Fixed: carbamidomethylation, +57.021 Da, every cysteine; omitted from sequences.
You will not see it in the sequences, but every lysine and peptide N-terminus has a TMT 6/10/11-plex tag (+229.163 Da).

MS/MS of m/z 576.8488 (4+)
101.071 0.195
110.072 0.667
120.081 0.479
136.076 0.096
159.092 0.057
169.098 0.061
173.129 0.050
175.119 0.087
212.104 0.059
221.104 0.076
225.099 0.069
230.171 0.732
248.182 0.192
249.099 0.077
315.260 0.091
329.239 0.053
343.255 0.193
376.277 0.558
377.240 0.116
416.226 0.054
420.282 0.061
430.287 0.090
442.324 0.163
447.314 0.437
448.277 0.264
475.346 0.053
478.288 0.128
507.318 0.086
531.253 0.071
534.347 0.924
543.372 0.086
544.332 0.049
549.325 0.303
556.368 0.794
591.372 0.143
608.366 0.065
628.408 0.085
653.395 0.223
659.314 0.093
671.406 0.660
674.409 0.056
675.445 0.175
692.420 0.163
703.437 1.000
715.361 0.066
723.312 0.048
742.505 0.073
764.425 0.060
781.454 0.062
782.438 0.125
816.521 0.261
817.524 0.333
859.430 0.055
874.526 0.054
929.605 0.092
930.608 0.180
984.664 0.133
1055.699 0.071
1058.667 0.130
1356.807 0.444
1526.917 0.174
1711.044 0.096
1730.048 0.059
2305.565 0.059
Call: GQVIKAWDIGVATMK
Est. probability: 90%
Formula: C97[13C]12H181N22[15N]3O26S
Calculated mass: 2303.3644 Da
Precursor error: +0.7 ppm
Backbone bonds with an ion: 7 of 14
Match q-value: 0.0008
From protein: Peptidyl-prolyl cis-trans isomerase FKBP5 (FKBP5, Q13451)
Protein positions: 84-98
Neutral mass: 2303.366 Da
Marked peaks: 376.277 -> y1, 507.318 -> y2, 608.366 -> y3, 984.664 -> b5, 1055.699 -> b6, 1356.807 -> b8, 1526.917 -> b10, 101.071 -> immonium Q, 159.092 -> immonium W, 230.171 -> whole tag

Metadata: The sample originates from Homo sapiens. Conditions of this sample: strain: iPSC line with NKX2-1 GFP and SFTPC tdTomato reporters; material: iPSC-derived alveolar epithelial type 2 cells; genotype: doxycycline-inducible KRAS G12D in AAVS1; extract: whole proteome; tmt mix: doxycycline vs vehicle. Cleaved with trypsin. Spectra from Q Exactive HF-X. Note that fragments of known charge are reported as if singly charged.